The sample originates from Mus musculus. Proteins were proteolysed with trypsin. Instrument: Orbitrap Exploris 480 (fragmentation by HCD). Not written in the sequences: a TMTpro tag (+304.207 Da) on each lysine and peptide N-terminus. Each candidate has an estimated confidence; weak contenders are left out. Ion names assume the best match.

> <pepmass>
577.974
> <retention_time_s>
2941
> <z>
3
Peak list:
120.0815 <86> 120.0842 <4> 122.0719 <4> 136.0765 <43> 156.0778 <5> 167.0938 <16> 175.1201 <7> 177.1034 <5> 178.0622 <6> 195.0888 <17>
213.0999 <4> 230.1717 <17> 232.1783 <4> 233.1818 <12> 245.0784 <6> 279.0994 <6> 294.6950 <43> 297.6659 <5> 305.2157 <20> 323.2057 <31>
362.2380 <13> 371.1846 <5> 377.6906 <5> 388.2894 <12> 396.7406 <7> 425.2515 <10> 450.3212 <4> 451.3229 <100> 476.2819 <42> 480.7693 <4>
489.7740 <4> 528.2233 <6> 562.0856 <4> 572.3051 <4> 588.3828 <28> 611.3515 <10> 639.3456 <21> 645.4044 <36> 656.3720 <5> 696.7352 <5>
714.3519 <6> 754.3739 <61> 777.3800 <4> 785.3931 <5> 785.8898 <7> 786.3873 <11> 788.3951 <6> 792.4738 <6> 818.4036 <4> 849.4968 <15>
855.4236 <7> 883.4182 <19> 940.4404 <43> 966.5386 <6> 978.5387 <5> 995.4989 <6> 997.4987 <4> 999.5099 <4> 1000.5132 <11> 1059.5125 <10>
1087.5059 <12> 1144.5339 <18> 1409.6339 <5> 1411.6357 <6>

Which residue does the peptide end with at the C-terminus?
Lysine (K)

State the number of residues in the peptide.
A total of 10 residues.

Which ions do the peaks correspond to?
120.08 F immonium | 136.08 Y immonium | 167.09 internal GH-CO | 195.09 internal GH | 245.08 internal DE | 279.10 internal YD | 294.70 y2^2 | 305.22 whole tag | 323.21 y3^2 | 362.24 b1 | 396.74 y4^2 | 425.25 y5^2 | 451.32 y1 | 476.28 b2 | 480.77 y6-H2O^2 | 489.77 y6^2 | 588.38 y2 | 611.35 a3 | 639.35 b3 | 645.40 y3 | 754.37 b4 | 792.47 y4 | 849.50 y5 | 855.42 a5 | 883.42 b5 | 940.44 b6 | 978.54 y6 | 1059.51 a7 | 1087.51 b7 | 1144.53 b8

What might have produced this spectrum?
1. GNYDEGFGHK, probability 99%

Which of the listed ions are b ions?
b1, b2, b3, b4, b5, b6, b7 and b8.

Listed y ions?
y1, y2, y3, y4, y5 and y6.